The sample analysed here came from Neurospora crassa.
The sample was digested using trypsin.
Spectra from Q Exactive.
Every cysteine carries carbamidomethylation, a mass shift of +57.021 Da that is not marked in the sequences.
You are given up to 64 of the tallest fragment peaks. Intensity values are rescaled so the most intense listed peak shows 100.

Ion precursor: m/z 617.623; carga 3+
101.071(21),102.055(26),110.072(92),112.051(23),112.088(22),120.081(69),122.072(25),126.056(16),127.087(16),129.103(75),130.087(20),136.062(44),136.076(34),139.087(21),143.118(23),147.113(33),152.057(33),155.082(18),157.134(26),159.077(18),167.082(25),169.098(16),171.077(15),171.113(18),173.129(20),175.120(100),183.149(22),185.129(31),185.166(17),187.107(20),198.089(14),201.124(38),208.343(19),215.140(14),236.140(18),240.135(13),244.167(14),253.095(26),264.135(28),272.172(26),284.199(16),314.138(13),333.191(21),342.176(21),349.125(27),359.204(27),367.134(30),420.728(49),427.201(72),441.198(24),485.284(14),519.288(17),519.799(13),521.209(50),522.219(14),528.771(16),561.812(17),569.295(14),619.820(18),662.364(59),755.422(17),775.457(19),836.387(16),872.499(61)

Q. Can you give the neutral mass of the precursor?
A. Computed: 1849.847 Da. Method: (m/z − 1.00728) × 3.

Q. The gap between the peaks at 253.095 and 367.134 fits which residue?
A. A gap of 114.039 fits asparagine (N), residue mass 114.043.

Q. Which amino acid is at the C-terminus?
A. R = arginine.

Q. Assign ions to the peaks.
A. 110.072 Imm-H, 112.088 Imm-R-NH3, 120.081 Imm-F, 175.120 y1, 253.095 b2, 342.176 y3-NH3, 349.125 b3-H2O, 359.204 y3, 367.134 b3, 441.198 b9-H3PO4++, 485.284 y9++, 519.799 y10-H3PO4++, 521.209 b5, 662.364 y6, 775.457 y7, 872.499 y8

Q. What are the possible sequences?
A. HDNPGPPS[Phospho]PPIGFVPSR (99%)

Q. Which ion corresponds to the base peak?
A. The identity of the m/z 175.120 peak is y1: the last residue (R), charge 1+.

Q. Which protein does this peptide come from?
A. C2H2-type domain-containing protein (NCU03878, Q7RXH2), residues 251 to 267.

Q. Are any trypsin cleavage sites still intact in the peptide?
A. The peptide contains none.